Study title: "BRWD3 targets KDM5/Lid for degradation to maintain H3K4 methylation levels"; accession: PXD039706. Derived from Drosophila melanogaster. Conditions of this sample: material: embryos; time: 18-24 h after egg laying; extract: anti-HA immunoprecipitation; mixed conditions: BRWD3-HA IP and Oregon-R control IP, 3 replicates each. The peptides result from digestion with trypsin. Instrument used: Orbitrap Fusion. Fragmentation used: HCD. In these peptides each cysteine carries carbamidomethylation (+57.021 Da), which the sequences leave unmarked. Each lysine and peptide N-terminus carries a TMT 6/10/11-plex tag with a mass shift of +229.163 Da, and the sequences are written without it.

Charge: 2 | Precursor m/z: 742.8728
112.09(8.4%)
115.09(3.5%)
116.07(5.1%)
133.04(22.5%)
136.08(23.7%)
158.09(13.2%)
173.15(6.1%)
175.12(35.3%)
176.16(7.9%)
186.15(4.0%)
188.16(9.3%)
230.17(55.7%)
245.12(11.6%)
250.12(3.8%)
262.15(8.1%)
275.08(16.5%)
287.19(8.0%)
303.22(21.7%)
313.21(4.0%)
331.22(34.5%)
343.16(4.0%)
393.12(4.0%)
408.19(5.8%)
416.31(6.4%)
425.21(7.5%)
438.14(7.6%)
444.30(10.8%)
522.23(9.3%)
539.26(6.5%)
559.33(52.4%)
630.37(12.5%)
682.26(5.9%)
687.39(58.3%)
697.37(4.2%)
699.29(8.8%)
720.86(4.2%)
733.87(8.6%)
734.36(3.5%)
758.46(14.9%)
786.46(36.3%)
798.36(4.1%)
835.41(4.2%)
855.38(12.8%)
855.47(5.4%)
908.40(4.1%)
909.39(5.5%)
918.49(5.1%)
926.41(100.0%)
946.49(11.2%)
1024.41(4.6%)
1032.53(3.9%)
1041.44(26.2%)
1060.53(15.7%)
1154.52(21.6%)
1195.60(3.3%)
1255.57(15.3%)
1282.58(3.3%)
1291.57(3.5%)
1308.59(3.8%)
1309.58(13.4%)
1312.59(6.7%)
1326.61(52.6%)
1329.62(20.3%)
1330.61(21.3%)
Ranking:
  TIDAGVCNYSR (near certain, 99%)
Modifications: only the fixed ones; Monoisotopic mass: 1483.7292 Da; Precursor mass error: +1.2 ppm; Explained intensity: 77%; Measured neutral mass: 1483.731 Da; Stretches of unproven order: none
Annotation: 926.41 is y8, 687.39 is b5, 230.17 is whole tag, 559.33 is b3, 786.46 is b6, 175.12 is y1, 331.22 is b1, 1041.44 is y9, 136.08 is imm Y, 133.04 is imm C(cam), 303.22 is a1, 1154.52 is y10, 275.08 is int. CN, 1060.53 is b8, 758.46 is a6, 158.09 is y1-NH3, 855.38 is y7, 630.37 is b4, 245.12 is y2-NH3, 946.49 is b7, 444.30 is b2, 522.23 is y4-NH3, 699.29 is y5, 733.87 is precursor-H2O²⁺, 112.09 is imm R-NH3, 262.15 is y2, 438.14 is int. CNY, 425.21 is y3, 539.26 is y4, 416.31 is a2, 682.26 is y5-NH3, 408.19 is y3-NH3, 909.39 is y8-NH3, 918.49 is a7, 1024.41 is y9-NH3, 908.40 is y8-H2O, 798.36 is y6, 343.16 is int. DAGV, 1032.53 is a8, 734.36 is precursor-NH3²⁺